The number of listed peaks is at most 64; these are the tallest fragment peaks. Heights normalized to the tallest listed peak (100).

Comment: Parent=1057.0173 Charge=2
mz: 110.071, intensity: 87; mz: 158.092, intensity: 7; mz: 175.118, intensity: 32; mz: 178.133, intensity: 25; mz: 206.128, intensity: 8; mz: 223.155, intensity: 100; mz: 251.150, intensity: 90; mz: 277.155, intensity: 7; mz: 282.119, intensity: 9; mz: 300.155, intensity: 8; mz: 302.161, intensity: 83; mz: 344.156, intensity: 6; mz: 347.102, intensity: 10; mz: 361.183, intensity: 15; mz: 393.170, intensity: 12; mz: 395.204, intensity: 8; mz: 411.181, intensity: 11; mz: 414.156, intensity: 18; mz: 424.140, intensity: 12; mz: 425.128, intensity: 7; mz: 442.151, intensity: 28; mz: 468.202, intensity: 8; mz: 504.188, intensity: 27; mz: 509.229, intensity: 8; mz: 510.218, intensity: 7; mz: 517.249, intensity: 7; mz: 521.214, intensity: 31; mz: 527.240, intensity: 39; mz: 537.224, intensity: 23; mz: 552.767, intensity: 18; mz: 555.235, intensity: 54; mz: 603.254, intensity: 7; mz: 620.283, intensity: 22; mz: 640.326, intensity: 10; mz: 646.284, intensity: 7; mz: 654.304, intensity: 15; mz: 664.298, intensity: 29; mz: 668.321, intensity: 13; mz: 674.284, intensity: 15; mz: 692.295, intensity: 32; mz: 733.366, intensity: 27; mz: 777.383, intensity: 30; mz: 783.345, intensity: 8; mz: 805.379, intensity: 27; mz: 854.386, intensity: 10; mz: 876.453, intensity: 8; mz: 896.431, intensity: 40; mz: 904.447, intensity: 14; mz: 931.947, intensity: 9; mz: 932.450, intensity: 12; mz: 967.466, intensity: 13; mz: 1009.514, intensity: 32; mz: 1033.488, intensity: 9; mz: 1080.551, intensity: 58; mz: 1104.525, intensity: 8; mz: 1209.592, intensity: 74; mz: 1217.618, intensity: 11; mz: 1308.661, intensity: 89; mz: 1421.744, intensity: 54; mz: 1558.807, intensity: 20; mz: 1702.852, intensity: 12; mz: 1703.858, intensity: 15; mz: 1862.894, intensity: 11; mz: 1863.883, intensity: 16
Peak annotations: imm. H at 110.071, y1-NH3 at 158.092, y1 at 175.118, a2 at 223.155, b2 at 251.150, internal LY at 277.155, internal GSH at 282.119, internal VEA at 300.155, y3-NH3 at 344.156, internal C(+57.02)GE at 347.102, y3 at 361.183, b3-H2O at 393.170, internal GSHL at 395.204, b3 at 411.181, internal C(+57.02)GSH at 442.151, b4 at 468.202, y4-NH3 at 504.188, b9++ at 517.249, y4 at 521.214, a5 at 527.240, b5-H2O at 537.224, b10++ at 552.767, b5 at 555.235, y5-NH3 at 603.254, y5 at 620.283, a6 at 664.298, b6-H2O at 674.284, b6 at 692.295, y6 at 733.366, a7 at 777.383, b7 at 805.379, a8 at 876.453, y7 at 896.431, b8 at 904.447, y16++ at 931.947, y16++ 13C at 932.450, y8 at 1009.514, b9 at 1033.488, y9 at 1080.551, b10 at 1104.525, y10 at 1209.592, b11 at 1217.618, y11 at 1308.661, y12 at 1421.744, y13 at 1558.807, y15 at 1702.852, y15 13C at 1703.858, y16 at 1862.894, y16 13C at 1863.883
Ranking: {"HLC(+57.02)GSHLVEALYLVC(+57.02)GER": "99%"}
Mass error: -2.1 ppm | Backbone bonds with an ion: 15 of 17 | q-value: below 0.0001 | Precursor neutral mass: 2112.020 Da | Peptide ends: one end was not made by the enzyme | Order taken from the database: H1-L2, G16-E17

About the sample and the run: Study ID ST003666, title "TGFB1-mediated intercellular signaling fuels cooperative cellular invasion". The sample was taken from Homo sapiens. The sample: material: conditioned medium; strain: leader subpopulation. Digestion of the proteins employed trypsin. Acquired on Thermo Orbitrap Fusion Lumos Tribrid with HCD.